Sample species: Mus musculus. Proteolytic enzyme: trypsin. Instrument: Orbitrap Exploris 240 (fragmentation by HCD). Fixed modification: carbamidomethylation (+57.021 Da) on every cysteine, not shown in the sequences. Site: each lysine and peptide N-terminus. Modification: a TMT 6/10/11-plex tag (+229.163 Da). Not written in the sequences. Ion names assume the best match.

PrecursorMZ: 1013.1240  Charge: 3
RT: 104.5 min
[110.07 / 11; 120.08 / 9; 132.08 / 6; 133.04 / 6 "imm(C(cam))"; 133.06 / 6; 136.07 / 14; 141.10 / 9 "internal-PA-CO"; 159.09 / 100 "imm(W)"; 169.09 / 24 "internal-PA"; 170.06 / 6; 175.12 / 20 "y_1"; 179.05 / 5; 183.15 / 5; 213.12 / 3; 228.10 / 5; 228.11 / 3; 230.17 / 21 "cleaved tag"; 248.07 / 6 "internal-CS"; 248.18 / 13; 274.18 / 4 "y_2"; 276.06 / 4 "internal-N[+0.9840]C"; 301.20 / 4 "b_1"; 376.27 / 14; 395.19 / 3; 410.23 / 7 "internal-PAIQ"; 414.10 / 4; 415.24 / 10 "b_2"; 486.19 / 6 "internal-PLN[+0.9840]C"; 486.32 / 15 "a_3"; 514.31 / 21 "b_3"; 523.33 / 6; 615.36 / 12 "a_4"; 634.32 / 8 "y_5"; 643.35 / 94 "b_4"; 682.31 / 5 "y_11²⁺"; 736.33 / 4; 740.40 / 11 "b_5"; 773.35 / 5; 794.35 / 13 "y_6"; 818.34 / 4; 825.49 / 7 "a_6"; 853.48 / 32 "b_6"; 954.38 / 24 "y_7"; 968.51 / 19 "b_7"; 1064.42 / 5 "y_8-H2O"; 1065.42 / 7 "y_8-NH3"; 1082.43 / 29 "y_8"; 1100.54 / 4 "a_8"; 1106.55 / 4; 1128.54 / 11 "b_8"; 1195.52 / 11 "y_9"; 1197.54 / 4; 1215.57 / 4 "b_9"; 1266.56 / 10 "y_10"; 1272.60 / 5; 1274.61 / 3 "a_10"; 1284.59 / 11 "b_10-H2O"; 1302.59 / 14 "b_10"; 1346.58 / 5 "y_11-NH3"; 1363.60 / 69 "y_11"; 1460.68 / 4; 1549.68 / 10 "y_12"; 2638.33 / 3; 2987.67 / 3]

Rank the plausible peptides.
ANVEPLN[+0.9840]CSSWWPAIQCCSCLVR (99%)

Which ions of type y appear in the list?
y1, y2, y5, y6, y7, y8, y9, y10, y11 and y12.

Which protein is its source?
Septin 8 (Septin8, B1AQZ0), residues 453 to 475.

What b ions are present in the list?
b1, b2, b3, b4, b5, b6, b7, b8, b9 and b10.